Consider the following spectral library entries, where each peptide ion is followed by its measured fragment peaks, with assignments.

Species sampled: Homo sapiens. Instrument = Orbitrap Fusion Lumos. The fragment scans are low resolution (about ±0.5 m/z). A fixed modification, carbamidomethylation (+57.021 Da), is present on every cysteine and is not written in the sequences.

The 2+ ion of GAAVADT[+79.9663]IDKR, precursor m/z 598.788
* 129.1 15 "b2"
* 175.1 9 "y1"
* 185.2 3
* 230.2 7
* 272.1 4
* 303.3 12 "y2"
* 355.0 4
* 373.2 6
* 414.3 5 "y6^2"
* 463.3 8
* 492.5 8
* 496.1 4
* 501.3 3
* 504.1 3
* 504.9 4
* 518.9 3
* 522.6 3
* 523.6 3
* 525.9 3
* 527.1 3
* 528.2 4
* 529.4 13
* 530.4 3
* 532.5 4
* 541.2 21
* 542.0 3
* 550.0 100 "parent-H3PO4^2"
* 551.2 3
* 552.5 4
* 555.0 3
* 558.9 7
* 562.8 5
* 566.3 3
* 570.4 8 "y10^2"
* 580.5 9
* 581.3 8
* 590.3 13
* 696.4 4
* 827.6 4 "y6"
* 925.5 3
ID confidence: good